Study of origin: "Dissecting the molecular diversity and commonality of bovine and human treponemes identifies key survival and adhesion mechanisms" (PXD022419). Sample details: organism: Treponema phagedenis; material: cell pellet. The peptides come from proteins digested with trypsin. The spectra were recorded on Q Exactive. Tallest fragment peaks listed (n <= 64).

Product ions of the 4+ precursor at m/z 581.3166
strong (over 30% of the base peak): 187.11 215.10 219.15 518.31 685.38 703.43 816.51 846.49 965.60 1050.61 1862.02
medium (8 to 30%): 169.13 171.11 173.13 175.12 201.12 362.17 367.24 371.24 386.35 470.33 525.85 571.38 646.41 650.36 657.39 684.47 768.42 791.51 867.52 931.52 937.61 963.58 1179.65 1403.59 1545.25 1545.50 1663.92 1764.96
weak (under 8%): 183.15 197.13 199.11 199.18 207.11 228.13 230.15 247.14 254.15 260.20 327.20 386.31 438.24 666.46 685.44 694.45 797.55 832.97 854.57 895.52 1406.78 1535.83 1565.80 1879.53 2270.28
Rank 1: DVFVPTKENLESFLGKPVFR
Assignment confidence: very high, 99%
Formula: C109H168N26O30 | Mass error: -2.0 ppm | Bonds covered: 15 of 19 | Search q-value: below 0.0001 | Source protein: Lon protease (lon, A0A0B7GSF2) | Residues: 625-644 | Neutral mass: 2321.237 Da | Order taken from the database: D1-V2, N9-L10, P17-F19
Assignments: 169.13 is int VP-CO | 171.11 is int LG | 175.12 is y1 | 187.11 is a2 | 197.13 is int VP | 199.11 is int PT | 215.10 is b2 | 219.15 is int VF-CO | 228.13 is int NL | 230.15 is int TK | 247.14 is int VF | 327.20 is int PTK | 362.17 is b3 | 518.31 is y4 | 646.41 is y5 | 703.43 is y6 | 768.42 is y13^2 | 816.51 is y7 | 931.52 is y16^2 | 963.58 is y8 | 1050.61 is y9 | 1179.65 is y10 | 1406.78 is y12 | 1535.83 is y13 | 1663.92 is y14 | 1764.96 is y15 | 1862.02 is y16